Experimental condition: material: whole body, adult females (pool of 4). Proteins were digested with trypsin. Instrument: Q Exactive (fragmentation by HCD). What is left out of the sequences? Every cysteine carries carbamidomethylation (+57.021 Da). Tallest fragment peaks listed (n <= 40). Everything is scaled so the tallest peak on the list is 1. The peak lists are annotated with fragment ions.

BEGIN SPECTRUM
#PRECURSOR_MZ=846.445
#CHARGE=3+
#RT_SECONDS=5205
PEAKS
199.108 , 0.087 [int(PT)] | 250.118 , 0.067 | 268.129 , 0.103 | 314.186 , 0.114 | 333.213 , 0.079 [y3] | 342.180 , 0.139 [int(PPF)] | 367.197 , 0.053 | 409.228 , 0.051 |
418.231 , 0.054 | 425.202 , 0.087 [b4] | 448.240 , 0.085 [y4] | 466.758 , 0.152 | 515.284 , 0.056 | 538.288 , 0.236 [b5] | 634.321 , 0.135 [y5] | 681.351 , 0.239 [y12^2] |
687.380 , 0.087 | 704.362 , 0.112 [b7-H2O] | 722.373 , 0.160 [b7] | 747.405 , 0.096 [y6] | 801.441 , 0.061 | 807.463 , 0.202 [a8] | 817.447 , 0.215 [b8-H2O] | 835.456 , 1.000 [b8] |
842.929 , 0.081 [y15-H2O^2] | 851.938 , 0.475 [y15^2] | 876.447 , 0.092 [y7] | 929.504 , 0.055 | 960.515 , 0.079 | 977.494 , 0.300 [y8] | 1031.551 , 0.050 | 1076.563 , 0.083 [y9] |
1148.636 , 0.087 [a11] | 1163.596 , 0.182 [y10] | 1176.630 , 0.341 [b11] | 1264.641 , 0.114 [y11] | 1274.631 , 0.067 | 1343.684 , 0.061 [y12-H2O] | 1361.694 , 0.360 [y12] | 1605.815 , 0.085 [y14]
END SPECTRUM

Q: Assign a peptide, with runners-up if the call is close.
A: PPTELPSLPPFPTSVTELWDSVK, 99%

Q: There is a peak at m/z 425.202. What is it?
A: The m/z 425.202 peak is b4, meaning the first 4 residues (PPTE), charge 1+.

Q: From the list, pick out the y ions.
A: y3, y4, y5, y6, y7, y8, y9, y10, y11, y12, y14 and y15.

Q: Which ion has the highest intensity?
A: mz=835.456; ion=b8; description=the first 8 residues (PPTELPSL), charge 1+

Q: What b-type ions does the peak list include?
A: b4, b5, b7, b8 and b11.